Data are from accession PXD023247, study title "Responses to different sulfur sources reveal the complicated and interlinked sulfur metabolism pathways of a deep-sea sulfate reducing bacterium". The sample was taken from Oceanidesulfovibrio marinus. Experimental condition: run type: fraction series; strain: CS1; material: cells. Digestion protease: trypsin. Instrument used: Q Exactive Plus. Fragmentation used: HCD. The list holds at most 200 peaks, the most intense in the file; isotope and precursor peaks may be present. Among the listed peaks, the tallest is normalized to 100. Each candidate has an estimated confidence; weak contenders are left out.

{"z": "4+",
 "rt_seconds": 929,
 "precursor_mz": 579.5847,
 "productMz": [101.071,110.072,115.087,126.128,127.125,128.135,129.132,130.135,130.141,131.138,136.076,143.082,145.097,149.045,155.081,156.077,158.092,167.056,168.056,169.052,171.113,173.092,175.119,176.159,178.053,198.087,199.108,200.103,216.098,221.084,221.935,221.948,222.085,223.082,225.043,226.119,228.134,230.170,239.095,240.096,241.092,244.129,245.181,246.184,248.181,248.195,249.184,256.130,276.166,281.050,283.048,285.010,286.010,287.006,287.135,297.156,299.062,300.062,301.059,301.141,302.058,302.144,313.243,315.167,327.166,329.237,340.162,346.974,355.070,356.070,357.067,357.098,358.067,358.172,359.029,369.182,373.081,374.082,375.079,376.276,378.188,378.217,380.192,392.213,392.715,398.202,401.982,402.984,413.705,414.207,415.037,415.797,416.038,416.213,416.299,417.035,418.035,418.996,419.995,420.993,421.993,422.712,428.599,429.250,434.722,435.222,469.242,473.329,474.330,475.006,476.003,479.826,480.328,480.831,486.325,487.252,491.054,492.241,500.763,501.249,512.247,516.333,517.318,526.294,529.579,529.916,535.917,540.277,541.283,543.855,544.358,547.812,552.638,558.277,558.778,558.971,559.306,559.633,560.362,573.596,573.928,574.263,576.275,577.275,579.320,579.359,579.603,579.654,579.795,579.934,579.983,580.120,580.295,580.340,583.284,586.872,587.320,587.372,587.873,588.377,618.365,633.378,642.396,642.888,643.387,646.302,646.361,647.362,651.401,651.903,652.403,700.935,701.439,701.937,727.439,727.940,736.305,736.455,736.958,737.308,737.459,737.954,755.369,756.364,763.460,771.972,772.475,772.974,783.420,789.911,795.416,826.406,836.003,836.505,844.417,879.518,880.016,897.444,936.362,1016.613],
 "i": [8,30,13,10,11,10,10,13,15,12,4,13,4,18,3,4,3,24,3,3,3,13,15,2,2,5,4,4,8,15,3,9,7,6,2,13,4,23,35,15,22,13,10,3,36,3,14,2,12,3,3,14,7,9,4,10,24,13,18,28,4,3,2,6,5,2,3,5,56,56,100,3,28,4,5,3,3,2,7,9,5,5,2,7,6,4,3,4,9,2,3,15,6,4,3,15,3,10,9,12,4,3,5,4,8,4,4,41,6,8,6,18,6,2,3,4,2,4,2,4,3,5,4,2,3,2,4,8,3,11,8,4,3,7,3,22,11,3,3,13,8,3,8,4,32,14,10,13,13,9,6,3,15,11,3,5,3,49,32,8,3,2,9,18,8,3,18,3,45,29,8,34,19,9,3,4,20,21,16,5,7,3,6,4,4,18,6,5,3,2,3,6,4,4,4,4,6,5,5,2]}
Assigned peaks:
Q immonium 101.07
a2 115.09
reporter ion 126.13
reporter ion 127.13
reporter ion 128.14
reporter ion 129.13
reporter ion 130.14
reporter ion 130.14
reporter ion 131.14
b2 143.08
b3-H2O 226.12
whole tag 230.17
b3 244.13
internal ASQ 287.14
b4-H2O 297.16
b4 315.17
internal AASQ 358.17
y1 376.28
b5-H2O 398.20
y3^2 415.80
b5 416.21
y3^2 13C 416.30
b6-H2O 469.24
y2 473.33
y2 13C 474.33
y4^2 479.83
y4^2 13C 480.33
y4^2 13C2 480.83
b6 487.25
b7-H2O 540.28
b7-H2O 13C 541.28
y5^2 543.86
y5^2 13C 544.36
y6^2 587.37
y6^2 13C 587.87
y6^2 13C2 588.38
y7-H2O^2 642.40
y7-NH3^2 642.89
y7-NH3^2 13C 643.39
y7^2 651.40
y7^2 13C 651.90
y7^2 13C2 652.40
y8^2 700.94
y8^2 13C 701.44
y8^2 13C2 701.94
y9-NH3^2 727.94
y9^2 736.46
y9^2 13C 736.96
y9^2 13C2 737.46
y9^2 13C3 737.95
b9-H2O 755.37
y10-NH3^2 763.46
y10^2 771.97
y10^2 13C 772.48
y10^2 13C2 772.97
b10-H2O 826.41
y11^2 836.00
y11^2 13C 836.51
b10 844.42
y12^2 879.52
y12^2 13C 880.02
b11-H2O 897.44
Possible sequences: {"AATATAASQAAVQSQQK[+229.1629]PK[+229.1629]": "99%"}
Formula: C93[13C]8H173N27[15N]2O32
Calculated monoisotopic mass: 2314.3011 Da
Error: +3.7 ppm
Protein match: Chemotaxis protein CheA (E8L03_05850, A0ABX6ND03)
Organism: Oceanidesulfovibrio marinus
Measured neutral mass: 2314.310 Da